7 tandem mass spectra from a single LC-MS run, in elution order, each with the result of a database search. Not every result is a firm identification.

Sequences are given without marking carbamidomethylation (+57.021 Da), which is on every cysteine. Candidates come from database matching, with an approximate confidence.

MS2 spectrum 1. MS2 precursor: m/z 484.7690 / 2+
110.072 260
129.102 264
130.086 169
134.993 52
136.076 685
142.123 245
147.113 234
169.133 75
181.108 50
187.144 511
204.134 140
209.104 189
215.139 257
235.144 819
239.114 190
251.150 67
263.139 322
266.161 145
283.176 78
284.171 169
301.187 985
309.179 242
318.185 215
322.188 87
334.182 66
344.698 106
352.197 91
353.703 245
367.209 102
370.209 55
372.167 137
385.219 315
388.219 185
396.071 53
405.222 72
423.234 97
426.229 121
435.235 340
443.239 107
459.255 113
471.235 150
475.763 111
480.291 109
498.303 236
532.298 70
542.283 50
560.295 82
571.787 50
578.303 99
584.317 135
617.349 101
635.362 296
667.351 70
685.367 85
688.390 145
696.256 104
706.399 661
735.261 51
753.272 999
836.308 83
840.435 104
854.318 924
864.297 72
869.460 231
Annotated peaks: 147.113 = y1 +K, 284.171 = y2 +H, 385.219 = y3 +T, 498.303 = y4 +I, 635.362 = y5 +H, 318.185 = y5++, 706.399 = y6 +A, 353.703 = y6++, 869.460 = y7 +Y, 435.235 = y7++, 263.139 = b2 +VY, 471.235 = b4 +AH, 584.317 = b5 +I, 685.367 = b6 +T, 129.102 = y1-H2O, 130.086 = y1-NH3, 266.161 = y2-H2O, 367.209 = y3-H2O, 480.291 = y4-H2O, 617.349 = y5-H2O, 309.179 = y5-H2O++, 688.390 = y6-H2O, 344.698 = y6-H2O++, 426.229 = y7-H2O++, 667.351 = b6-H2O, 235.144 = a2, 443.239 = a4, 475.763 = prec-H2O++, 181.108 = AH-CO internal, 187.144 = IT-CO internal, 209.104 = AH internal, 215.139 = IT internal, 239.114 = TH internal, 251.150 = HI internal, 322.188 = AHI internal, 352.197 = HIT internal, 372.167 = YAH internal, 423.234 = AHIT internal, 110.072 = imm. H, 136.076 = imm. Y
Best candidate: VYAHITHK
How sure: 99%
Also possible: none in contention
Chemical formula: C45H69N13O11; Theoretical neutral mass: 967.5240 Da; Matched intensity: 65%; Source protein: DDB1- and CUL4-associated factor 12 (DCAF12, Q5T6F0); Location: 231-238; Order not shown by the fragments: none

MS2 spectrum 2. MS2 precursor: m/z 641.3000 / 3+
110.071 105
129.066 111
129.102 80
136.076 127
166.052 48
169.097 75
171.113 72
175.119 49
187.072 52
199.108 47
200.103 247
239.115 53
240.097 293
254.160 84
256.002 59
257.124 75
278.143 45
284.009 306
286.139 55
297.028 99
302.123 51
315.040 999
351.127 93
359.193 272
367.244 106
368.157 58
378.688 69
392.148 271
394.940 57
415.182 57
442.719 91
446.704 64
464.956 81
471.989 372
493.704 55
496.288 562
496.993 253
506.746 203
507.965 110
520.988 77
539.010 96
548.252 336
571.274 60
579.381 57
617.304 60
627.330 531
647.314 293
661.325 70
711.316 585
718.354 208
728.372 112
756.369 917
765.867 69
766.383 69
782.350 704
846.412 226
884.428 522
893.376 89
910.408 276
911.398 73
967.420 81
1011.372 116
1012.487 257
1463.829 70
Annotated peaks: 166.052 = y1 +M(+15.99), 392.148 = y3 +PE, 548.252 = y4 +R, 711.316 = y5 +Y, 782.350 = y6 +A, 910.408 = y7 +Q, 254.160 = b2 +RP, 367.244 = b3 +L, 496.288 = b4 +E, 627.330 = b5 +M, 756.369 = b6 +E, 378.688 = b6++, 884.428 = b7 +Q, 442.719 = b7++, 1012.487 = b8 +Q, 506.746 = b8++, 765.867 = b12++, 647.314 = y5-CH4SO, 718.354 = y6-CH4SO, 846.412 = y7-CH4SO, 893.376 = y7-NH3, 446.704 = y7-H2O++, 175.119 = b3-H2O++, 728.372 = a6, 200.103 = QA internal, 257.124 = QQ internal, 136.076 = imm. Y
Best candidate: RPLEMEQQQAYRPEM(+15.99)
How sure: 99%
Also possible: none in contention
Chemical formula: C80H128N24O27S2; Theoretical neutral mass: 1920.8822 Da; Matched intensity: 60%; Source protein: Heterogeneous nuclear ribonucleoprotein U-like protein 1 (HNRNPUL1, Q9BUJ2); Location: 127-141; Order not shown by the fragments: R1-P2, P13-E14

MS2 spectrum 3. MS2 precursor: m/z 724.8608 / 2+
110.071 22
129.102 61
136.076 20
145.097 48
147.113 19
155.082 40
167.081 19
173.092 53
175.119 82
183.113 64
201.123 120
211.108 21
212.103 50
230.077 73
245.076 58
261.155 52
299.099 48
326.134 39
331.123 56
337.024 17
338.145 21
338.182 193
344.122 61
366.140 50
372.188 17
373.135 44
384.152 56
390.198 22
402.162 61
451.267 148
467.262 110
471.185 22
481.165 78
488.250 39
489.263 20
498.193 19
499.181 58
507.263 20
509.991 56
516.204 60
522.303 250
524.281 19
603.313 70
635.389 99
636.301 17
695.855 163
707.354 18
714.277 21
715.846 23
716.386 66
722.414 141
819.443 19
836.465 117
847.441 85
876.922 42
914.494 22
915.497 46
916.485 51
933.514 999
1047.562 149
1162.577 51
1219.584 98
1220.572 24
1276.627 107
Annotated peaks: 175.119 = y1 +R, 338.182 = y2 +Y, 451.267 = y3 +I, 522.303 = y4 +A, 635.389 = y5 +L, 722.414 = y6 +S, 836.465 = y7 +N, 933.514 = y8 +P, 467.262 = y8++, 1047.562 = y9 +N, 524.281 = y9++, 1162.577 = y10 +D, 1276.627 = y12 +GG, 173.092 = b2 +AT, 402.162 = b5 +GGD, 516.204 = b6 +N, 819.443 = y7-NH3, 915.497 = y8-H2O, 916.485 = y8-NH3, 155.082 = b2-H2O, 212.103 = b3-H2O, 384.152 = b5-H2O, 498.193 = b6-H2O, 499.181 = b6-NH3, 145.097 = a2, 183.113 = SL-H2O internal, 201.123 = SL internal, 230.077 = DN internal, 331.123 = TGGD internal, 344.122 = GGDN internal, 136.076 = imm. Y
Best candidate: ATGGDNPNSLAIYR
How sure: 99%
Also possible: none in contention
Chemical formula: C61H97N19O22; Theoretical neutral mass: 1447.7056 Da; Matched intensity: 71%; Source protein: DDB1- and CUL4-associated factor 12 (DCAF12, Q5T6F0); Location: 156-169; Order not shown by the fragments: A1-T2

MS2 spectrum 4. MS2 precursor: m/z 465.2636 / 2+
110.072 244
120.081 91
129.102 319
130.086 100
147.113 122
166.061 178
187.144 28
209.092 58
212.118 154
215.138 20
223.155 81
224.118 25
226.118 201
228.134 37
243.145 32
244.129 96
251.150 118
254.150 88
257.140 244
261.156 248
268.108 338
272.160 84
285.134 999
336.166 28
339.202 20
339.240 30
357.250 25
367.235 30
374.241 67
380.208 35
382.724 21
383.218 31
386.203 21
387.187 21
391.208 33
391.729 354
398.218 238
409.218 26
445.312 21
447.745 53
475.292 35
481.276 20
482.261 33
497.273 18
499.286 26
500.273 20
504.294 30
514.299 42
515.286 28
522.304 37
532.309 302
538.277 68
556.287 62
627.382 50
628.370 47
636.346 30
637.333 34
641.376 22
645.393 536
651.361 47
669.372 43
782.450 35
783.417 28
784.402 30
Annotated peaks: 147.113 = y1 +K, 261.156 = y2 +N, 374.241 = y3 +L, 475.292 = y4 +T, 532.309 = y5 +G, 645.393 = y6 +L, 782.450 = y7 +H, 391.729 = y7++, 285.134 = b2 +FH, 398.218 = b3 +L, 556.287 = b5 +GT, 669.372 = b6 +L, 783.417 = b7 +N, 129.102 = y1-H2O, 130.086 = y1-NH3, 243.145 = y2-H2O, 244.129 = y2-NH3, 514.299 = y5-H2O, 515.286 = y5-NH3, 627.382 = y6-H2O, 628.370 = y6-NH3, 382.724 = y7-H2O++, 383.218 = y7-NH3++, 380.208 = b3-H2O, 538.277 = b5-H2O, 651.361 = b6-H2O, 257.140 = a2, 641.376 = a6, 187.144 = TL-CO internal, 215.138 = TL internal, 223.155 = HL-CO internal, 228.134 = LN internal, 251.150 = HL internal, 254.150 = LGT-H2O internal, 272.160 = LGT internal, 386.203 = GTLN internal, 409.218 = HLGT internal, 110.072 = imm. H, 120.081 = imm. F
Best candidate: FHLGTLNK
How sure: 99%
Also possible: none in contention
Chemical formula: C43H68N12O11; Theoretical neutral mass: 928.5131 Da; Matched intensity: 77%; Source protein: DDB1- and CUL4-associated factor 12 (DCAF12, Q5T6F0); Location: 84-91; Order not shown by the fragments: none

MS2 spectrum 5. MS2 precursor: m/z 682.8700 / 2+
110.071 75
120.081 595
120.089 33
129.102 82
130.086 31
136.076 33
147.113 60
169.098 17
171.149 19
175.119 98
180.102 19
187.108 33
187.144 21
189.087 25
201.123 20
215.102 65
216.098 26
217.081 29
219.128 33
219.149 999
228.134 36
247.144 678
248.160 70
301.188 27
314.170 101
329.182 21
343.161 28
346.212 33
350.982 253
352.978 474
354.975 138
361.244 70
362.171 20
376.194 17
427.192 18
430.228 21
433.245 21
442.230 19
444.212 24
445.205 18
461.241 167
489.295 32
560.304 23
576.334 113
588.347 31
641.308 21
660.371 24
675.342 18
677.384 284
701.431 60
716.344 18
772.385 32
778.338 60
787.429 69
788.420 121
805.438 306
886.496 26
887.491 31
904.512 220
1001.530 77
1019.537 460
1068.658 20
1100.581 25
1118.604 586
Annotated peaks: 147.113 = y1 +K, 248.160 = y2 +T, 361.244 = y3 +I, 576.334 = y5 +SQ, 677.384 = y6 +T, 805.438 = y7 +Q, 904.512 = y8 +V, 1019.537 = y9 +D, 1118.604 = y10 +V, 247.144 = b2 +FV, 346.212 = b3 +V, 461.241 = b4 +D, 560.304 = b5 +V, 129.102 = y1-H2O, 130.086 = y1-NH3, 787.429 = y7-H2O, 788.420 = y7-NH3, 886.496 = y8-H2O, 887.491 = y8-NH3, 1001.530 = y9-H2O, 772.385 = b7-NH3, 219.149 = a2, 433.245 = a4, 187.108 = VD-CO internal, 189.087 = TS internal, 215.102 = VD internal, 216.098 = SQ internal, 228.134 = VQ internal, 314.170 = VVD internal, 329.182 = VQT internal, 343.161 = DVQ internal, 430.228 = TSQI internal, 442.230 = VDVQ internal, 444.212 = DVQT internal, 445.205 = QTSQ internal, 120.081 = imm. F
Best candidate: FVVDVQTSQITK
How sure: 90%
Also possible: none in contention
Chemical formula: C61H101N15O20; Theoretical neutral mass: 1363.7347 Da; Matched intensity: 77%; Source protein: DDB1- and CUL4-associated factor 12 (DCAF12, Q5T6F0); Location: 113-124; Order not shown by the fragments: F1-V2, S8-Q9

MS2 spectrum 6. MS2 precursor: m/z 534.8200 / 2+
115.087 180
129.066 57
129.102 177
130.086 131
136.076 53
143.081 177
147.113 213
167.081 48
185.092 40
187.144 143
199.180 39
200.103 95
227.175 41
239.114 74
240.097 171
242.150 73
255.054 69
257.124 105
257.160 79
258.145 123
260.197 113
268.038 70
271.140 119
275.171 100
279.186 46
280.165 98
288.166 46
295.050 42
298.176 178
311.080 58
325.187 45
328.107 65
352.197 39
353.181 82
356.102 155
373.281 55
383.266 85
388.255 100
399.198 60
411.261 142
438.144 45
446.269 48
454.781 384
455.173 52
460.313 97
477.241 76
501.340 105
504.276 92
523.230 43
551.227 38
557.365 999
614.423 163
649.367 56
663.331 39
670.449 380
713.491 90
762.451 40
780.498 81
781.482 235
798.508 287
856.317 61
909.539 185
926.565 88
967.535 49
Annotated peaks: 147.113 = y1 +K, 260.197 = y2 +L, 373.281 = y3 +L, 460.313 = y4 +S, 557.365 = y5 +P, 279.186 = y5++, 670.449 = y6 +L, 798.508 = y7 +Q, 926.565 = y8 +Q, 143.081 = b2 +AA, 271.140 = b3 +Q, 399.198 = b4 +Q, 129.102 = y1-H2O, 130.086 = y1-NH3, 780.498 = y7-H2O, 781.482 = y7-NH3, 909.539 = y8-NH3, 454.781 = y8-H2O++, 115.087 = a2, 167.081 = PS-H2O internal, 185.092 = PS internal, 199.180 = LL-CO internal, 200.103 = AQ internal, 227.175 = LL internal, 242.150 = QL internal, 257.124 = QQ internal, 280.165 = LPS-H2O internal, 298.176 = LPS internal, 411.261 = LPSL internal
Best candidate: AAQQLPSLLK
How sure: 90%
Also possible: none in contention
Chemical formula: C48H85N13O14; Theoretical neutral mass: 1067.6339 Da; Matched intensity: 65%; Source protein: DDB1- and CUL4-associated factor 12 (DCAF12, Q5T6F0); Location: 71-80; Order not shown by the fragments: none

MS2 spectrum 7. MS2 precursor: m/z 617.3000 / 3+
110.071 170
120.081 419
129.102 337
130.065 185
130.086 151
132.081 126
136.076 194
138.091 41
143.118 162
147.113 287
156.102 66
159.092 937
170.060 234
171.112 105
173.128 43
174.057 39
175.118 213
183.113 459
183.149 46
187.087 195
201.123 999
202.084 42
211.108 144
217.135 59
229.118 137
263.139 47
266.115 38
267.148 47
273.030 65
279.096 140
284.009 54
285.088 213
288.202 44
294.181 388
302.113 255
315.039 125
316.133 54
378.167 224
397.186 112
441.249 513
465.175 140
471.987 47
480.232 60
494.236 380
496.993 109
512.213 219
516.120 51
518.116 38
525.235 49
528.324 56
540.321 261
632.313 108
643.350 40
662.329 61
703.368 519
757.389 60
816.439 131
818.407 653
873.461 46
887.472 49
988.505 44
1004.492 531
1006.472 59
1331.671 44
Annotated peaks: 147.113 = y1 +K, 294.181 = y2 +F, 441.249 = y3 +F, 540.321 = y4 +V, 818.407 = y6 +DY, 1004.492 = y7 +W, 129.102 = y1-H2O, 130.086 = y1-NH3, 494.236 = y7-NH3++, 201.123 = EV-CO internal, 211.108 = EV-H2O internal, 229.118 = EV internal, 263.139 = YV internal, 279.096 = DY internal, 302.113 = WD internal, 378.167 = DYV internal, 465.175 = WDY internal, 525.235 = DYVF internal, 120.081 = imm. F, 136.076 = imm. Y, 159.092 = imm. W
Best candidate: Q(+0.98)QMTKEVWDYVFFK
How sure: 60%
Also possible: QQ(+0.98)MTKEVWDYVFFK (30%); QQMTKEVWDYVFFK with an M+1 precursor (5%)
Source protein: Leucine--tRNA ligase, cytoplasmic (LARS1, Q9P2J5); Location: 628-641

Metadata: Taxonomy: Homo sapiens. Fragmentation used: HCD.